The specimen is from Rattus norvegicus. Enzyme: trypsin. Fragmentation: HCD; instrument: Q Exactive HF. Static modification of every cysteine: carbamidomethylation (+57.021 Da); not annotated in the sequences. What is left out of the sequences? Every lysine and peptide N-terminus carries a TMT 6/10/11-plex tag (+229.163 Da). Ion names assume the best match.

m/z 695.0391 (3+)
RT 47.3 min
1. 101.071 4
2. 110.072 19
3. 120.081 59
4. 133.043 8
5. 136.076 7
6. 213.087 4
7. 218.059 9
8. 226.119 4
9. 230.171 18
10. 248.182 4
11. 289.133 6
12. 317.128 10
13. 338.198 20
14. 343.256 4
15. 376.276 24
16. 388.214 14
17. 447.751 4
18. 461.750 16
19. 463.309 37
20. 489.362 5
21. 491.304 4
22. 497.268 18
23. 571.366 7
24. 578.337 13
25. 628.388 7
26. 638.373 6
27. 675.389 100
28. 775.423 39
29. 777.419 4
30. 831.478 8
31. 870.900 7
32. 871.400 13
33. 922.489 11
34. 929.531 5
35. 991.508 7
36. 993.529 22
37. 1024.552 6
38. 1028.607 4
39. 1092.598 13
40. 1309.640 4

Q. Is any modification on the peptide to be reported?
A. Yes, the peptide is modified: oxidation on M5.

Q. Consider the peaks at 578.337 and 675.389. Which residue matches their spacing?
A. The separation is 97.052, consistent with proline (P) at residue mass 97.053.

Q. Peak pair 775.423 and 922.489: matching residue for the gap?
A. They sit 147.066 apart, and that matches phenylalanine (F) (residue mass 147.068).

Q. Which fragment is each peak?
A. y4 (675.389), F immonium (120.081), b5 (775.423), y2 (463.309), y1 (376.276), b7 (993.529), y4 2+ (338.198), whole tag (230.171), b8 (1092.598), y3 (578.337), b6 (922.489), int(VCG) (317.128), int(CG) (218.059), C(cam) immonium (133.043), y6 (831.478), b3 (571.366), y7 (991.508), b4 (628.388), b7-CH4SO (929.531), int(PD) (213.087), b1 (343.256), b10 (1309.640)

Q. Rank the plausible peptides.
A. ILDGM(ox)FAVCGVPDSK
Confidence: 0.99